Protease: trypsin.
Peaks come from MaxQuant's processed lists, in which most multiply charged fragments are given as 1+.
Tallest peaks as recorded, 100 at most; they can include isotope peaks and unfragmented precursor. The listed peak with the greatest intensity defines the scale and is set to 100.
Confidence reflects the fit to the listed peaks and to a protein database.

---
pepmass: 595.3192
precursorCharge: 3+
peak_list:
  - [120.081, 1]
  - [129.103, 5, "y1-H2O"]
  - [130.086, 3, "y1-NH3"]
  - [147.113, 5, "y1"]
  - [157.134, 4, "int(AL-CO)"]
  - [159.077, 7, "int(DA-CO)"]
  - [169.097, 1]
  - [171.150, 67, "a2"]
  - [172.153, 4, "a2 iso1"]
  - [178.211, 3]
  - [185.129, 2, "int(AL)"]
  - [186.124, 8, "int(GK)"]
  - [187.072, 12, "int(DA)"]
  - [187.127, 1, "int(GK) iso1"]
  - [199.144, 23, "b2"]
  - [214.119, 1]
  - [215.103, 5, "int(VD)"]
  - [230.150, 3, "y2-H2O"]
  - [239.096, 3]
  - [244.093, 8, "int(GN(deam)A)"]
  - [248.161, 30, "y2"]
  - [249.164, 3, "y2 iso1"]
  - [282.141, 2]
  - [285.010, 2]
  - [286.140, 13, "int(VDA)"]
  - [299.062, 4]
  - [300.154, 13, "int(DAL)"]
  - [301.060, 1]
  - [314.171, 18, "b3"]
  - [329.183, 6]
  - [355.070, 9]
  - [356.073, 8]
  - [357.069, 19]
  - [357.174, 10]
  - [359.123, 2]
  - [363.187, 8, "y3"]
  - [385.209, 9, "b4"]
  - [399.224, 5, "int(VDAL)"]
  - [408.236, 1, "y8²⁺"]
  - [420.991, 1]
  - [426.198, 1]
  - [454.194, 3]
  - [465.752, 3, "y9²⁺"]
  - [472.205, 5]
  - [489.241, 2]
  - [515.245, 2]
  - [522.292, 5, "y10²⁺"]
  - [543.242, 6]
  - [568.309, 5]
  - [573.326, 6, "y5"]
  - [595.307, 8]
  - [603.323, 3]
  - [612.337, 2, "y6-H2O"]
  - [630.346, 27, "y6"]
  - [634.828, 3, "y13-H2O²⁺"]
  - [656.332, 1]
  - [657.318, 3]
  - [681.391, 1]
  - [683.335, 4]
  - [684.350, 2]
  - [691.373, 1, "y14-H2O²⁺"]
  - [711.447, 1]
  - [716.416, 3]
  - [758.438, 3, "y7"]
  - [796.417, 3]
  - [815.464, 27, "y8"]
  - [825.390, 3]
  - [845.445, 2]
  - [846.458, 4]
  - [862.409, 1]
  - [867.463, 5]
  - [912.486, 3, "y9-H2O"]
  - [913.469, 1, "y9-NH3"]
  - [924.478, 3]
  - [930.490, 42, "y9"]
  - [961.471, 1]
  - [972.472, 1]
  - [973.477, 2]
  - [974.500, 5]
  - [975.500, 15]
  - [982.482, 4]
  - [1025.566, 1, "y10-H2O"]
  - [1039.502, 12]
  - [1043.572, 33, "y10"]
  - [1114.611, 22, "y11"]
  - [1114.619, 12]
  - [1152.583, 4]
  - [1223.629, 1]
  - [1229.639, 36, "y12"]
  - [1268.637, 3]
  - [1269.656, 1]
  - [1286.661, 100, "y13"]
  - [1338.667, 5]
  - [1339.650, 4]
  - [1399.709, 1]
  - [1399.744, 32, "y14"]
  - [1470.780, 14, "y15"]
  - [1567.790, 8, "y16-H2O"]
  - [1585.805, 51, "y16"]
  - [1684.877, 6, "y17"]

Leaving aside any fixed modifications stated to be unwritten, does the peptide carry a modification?
Yes. What should be reported: deamidation on N7.

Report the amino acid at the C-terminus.
Residue: lysine (K).

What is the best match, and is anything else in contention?
VVDALGN(deam)AIDGKGPIDTK
Conf.: confident, 98%
Other possibilities: none close

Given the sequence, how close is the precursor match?
The m/z should be 595.3194 in theory, so the error is -0.3 ppm.

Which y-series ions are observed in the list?
y1, y2, y3, y5, y6, y7, y8, y9, y10, y11, y12, y13, y14, y15, y16 and y17.